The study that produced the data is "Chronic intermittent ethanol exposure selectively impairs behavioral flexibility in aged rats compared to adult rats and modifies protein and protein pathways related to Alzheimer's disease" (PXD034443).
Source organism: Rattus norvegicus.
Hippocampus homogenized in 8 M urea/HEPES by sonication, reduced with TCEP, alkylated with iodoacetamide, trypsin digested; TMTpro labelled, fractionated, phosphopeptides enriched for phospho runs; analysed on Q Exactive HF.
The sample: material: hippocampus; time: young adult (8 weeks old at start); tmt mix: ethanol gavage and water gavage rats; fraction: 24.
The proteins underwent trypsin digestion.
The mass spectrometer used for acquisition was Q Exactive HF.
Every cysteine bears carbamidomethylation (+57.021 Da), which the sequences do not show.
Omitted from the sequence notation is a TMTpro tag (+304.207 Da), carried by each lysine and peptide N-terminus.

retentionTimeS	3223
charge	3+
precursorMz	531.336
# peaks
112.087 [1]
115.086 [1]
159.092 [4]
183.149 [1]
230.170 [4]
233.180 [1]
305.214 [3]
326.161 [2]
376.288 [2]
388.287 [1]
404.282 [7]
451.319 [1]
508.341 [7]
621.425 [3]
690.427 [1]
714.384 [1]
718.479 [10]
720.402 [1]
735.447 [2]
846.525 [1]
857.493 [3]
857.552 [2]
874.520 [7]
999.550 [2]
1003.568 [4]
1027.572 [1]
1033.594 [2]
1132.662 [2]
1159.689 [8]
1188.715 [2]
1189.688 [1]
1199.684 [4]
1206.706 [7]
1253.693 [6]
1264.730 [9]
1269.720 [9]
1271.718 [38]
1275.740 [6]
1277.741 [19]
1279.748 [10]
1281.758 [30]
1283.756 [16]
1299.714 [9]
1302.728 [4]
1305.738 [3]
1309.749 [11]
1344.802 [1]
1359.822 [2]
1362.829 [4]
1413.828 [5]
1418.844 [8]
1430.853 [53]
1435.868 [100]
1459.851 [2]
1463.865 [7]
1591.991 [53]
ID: VQWRPLGK (confidence 90%)
Elemental formula: C62[13C]14H124N16[15N]4O16; Calculated mass: 1590.9855 Da; Cleavages seen: 5 of 7; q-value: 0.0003
Peak assignments: 112.087: imm. R-NH3, 159.092: imm. W, 305.214: intact tag, 376.288: a1, 404.282: b1, 451.319: y1, 508.341: y2, 621.425: y3, 690.427: a3, 718.479: y4, 846.525: a4, 857.493: b4-NH3, 857.552: y5-NH3, 874.520: b4, 1188.715: y7, 1591.991: parent